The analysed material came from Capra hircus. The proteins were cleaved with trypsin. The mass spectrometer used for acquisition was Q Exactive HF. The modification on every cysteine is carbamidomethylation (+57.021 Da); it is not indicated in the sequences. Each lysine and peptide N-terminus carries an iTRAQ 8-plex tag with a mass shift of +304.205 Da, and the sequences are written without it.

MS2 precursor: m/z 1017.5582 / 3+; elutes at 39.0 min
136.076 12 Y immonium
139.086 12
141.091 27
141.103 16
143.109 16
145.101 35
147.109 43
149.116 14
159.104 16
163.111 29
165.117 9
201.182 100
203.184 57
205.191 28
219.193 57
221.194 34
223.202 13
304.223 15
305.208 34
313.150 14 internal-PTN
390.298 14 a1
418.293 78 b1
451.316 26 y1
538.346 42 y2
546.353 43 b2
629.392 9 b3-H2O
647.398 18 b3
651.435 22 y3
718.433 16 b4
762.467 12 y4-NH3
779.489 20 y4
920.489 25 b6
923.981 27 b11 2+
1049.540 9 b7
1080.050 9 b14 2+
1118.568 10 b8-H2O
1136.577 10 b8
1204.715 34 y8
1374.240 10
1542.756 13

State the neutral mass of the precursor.
A neutral mass of 3049.653 Da follows from (m/z − 1.00728) × 3.

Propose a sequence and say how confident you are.
LQTASDESYKDPTNIQLSK
Probability correct: 0.99

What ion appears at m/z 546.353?
You are looking at b2 at m/z 546.353, which corresponds to the first 2 residues (LQ), charge 1+.

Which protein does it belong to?
Spectrin alpha chain, non-erythrocytic 1 (A0A8C2SGB4), residues 1571 to 1589; the same sequence is also encoded elsewhere (other genes: 2).

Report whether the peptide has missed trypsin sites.
1 (after K10).

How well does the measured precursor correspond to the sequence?
Expected m/z 1017.5639; deviation -5.6 ppm.